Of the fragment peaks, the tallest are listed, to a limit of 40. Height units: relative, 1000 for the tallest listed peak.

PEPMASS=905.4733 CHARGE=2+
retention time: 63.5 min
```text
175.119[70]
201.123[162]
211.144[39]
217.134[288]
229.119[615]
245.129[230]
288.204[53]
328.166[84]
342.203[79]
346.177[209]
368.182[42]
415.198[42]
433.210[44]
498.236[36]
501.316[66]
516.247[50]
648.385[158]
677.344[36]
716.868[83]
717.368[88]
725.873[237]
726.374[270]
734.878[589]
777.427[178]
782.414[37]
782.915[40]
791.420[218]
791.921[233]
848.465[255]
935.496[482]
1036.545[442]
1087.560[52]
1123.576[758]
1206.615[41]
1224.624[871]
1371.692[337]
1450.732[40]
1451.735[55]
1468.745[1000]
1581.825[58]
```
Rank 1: VELPFTSTSAEFNVLR
P(correct): 0.99
Modified residues: none
Precursor mass error: +0.7 ppm
Explained intensity: 95%
Backbone bonds with an ion: 13 of 15
Measured neutral mass: 1808.932 Da
Stretches of unproven order: V1-E2, N13-V14
Peaks accounted for: y1 at 175.119 | y2 at 288.204 | y4 at 501.316 | y5 at 648.385 | y6 at 777.427 | y7 at 848.465 | y8 at 935.496 | y9 at 1036.545 | y10 at 1123.576 | y11 at 1224.624 | y12 at 1371.692 | y13 at 1468.745 | y13^2+ at 734.878 | y14 at 1581.825 | y14^2+ at 791.420 | b2 at 229.119 | b3 at 342.203 | y11-H2O at 1206.615 | y12-H2O^2+ at 677.344 | y13-H2O at 1450.732 | y13-H2O^2+ at 725.873 | y14-H2O^2+ at 782.414 | a2 at 201.123 | internal-LP at 211.144 | internal-PF-CO at 217.134 | internal-PF at 245.129 | internal-PFT-H2O at 328.166 | internal-PFT at 346.177 | internal-PFTS at 433.210 | y13-H2O^2+ M+1 at 726.374 | y14-H2O^2+ M+1 at 782.915 | y14^2+ M+1 at 791.921 | y13-H2O M+1 at 1451.735

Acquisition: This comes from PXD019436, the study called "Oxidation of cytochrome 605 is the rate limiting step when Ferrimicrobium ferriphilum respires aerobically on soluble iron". The sample was sourced from Ferrimicrobium acidiphilum DSM 19497. Sample conditions: strain: DSM 19497; material: cells. The proteins underwent trypsin digestion. The instrument in this experiment was Orbitrap Fusion; ions were fragmented by HCD.